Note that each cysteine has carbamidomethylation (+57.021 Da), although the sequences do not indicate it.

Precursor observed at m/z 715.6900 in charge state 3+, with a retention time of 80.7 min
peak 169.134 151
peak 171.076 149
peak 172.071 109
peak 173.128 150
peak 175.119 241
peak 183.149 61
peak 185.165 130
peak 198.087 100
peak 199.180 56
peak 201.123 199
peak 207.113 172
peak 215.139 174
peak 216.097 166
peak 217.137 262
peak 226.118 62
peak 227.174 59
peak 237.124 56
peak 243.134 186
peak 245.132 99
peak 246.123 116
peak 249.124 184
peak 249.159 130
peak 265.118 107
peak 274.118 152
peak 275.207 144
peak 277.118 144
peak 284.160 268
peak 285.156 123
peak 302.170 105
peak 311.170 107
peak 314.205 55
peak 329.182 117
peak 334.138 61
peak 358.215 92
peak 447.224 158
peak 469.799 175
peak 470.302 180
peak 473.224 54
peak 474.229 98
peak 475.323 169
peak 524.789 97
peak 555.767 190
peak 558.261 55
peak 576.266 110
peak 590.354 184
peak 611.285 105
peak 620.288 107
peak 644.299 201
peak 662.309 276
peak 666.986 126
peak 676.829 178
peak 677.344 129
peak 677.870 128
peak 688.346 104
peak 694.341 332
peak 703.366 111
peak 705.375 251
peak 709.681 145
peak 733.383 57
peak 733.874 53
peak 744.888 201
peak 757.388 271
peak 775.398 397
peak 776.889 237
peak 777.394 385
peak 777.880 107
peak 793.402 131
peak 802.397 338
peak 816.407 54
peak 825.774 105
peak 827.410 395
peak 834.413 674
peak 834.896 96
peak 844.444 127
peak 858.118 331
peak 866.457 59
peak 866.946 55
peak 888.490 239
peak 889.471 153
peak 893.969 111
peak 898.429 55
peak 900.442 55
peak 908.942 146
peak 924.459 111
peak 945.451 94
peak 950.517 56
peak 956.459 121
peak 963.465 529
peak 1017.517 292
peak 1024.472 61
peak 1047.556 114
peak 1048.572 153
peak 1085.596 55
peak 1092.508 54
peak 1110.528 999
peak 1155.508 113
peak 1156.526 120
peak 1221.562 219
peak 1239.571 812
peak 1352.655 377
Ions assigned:
- 275.207: y2 +KK
- 475.323: y4 +SL
- 590.354: y5 +D
- 705.375: y6 +D
- 834.413: y7 +E
- 963.465: y8 +E
- 1110.528: y9 +F
- 555.767: y9^2
- 1239.571: y10 +E
- 620.288: y10^2
- 1352.655: y11 +L
- 676.829: y11^2
- 776.889: y13^2 +SL
- 827.410: y14^2 +T
- 908.942: y15^2 +Y
- 216.097: b2 +QS
- 329.182: b3 +L
- 793.402: b7
- 688.346: y6-NH3
- 816.407: y7-H2O
- 945.451: y8-H2O
- 473.224: y8-H2O^2
- 1092.508: y9-H2O
- 1221.562: y10-H2O
- 611.285: y10-H2O^2
- 198.087: b2-H2O
- 311.170: b3-H2O
- 474.229: b4-H2O
- 576.266: b5-NH3
- 662.309: b6-H2O
- 775.398: b7-H2O
- 889.471: b8-NH3
- 1017.517: b9-H2O
- 709.681: p-H2O^3
- 173.128: internal SL-CO
- 199.180: internal LL-CO
- 201.123: internal SL
- 215.139: internal LE-CO
- 227.174: internal LL
- 237.124: internal YT-CO
- 243.134: internal LE
- 249.124: internal EF-CO
- 265.118: internal YT
- 277.118: internal EF
- 284.160: internal TSL-H2O
- 302.170: internal TSL
- 314.205: internal SLL
- 777.394: y13^2 13C
Shortlist: {"QSLYTSLLEFEEDDSLKK": "secure"}
Chemical formula: C95H149N21O35; Calculated monoisotopic mass: 2144.0525 Da; Bonds covered: 13 of 17

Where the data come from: The biological source of the sample is Nasonia vitripennis. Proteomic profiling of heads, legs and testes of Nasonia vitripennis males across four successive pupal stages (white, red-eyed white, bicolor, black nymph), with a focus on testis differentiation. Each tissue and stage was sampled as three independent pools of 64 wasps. Digest: trypsin. For these measurements the instrument was Q Exactive HF.